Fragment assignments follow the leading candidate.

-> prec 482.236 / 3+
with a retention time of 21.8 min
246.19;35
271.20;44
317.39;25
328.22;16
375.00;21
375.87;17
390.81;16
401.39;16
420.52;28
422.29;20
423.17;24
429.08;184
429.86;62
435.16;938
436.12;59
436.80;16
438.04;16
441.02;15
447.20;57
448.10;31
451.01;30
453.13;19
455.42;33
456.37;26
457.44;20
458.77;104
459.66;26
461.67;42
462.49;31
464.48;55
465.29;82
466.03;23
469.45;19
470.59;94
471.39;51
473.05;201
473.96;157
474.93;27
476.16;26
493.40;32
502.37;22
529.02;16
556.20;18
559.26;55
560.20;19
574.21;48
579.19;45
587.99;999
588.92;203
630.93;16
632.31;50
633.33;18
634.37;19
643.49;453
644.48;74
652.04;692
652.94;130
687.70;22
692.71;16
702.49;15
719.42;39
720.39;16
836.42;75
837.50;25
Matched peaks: [(246.19, "y2"), (271.20, "b3"), (435.16, "y12³⁺"), (458.77, "y13³⁺"), (473.05, "y5"), (502.37, "y9²⁺"), (559.26, "y10²⁺"), (574.21, "y6"), (587.99, "y11²⁺"), (652.04, "y12²⁺")]
Assignment: AAQGNEHYTGVAAR (almost certain)
Backbone bonds with an ion: 8 of 13; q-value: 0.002; Protein: Talin-2 (Tln2, Q71LX4); Residues: 1112-1125; Species: Mus musculus; Observed mass: 1443.686 Da; Order taken from the database: E6-Y8, G10-A12, A13-R14

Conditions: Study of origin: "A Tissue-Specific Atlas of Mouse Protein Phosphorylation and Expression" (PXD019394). Organism(s): Mus musculus. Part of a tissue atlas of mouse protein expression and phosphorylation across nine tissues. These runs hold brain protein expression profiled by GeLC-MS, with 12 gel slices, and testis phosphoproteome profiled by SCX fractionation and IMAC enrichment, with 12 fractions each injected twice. The sample: run type: fraction series; material: brain; extract: whole proteome, in-gel tryptic digest; fraction: 2. Proteins were proteolysed with trypsin. MS/MS on LTQ Orbitrap, fragmentation by CID. Expect fragment mass errors of up to 0.5 m/z.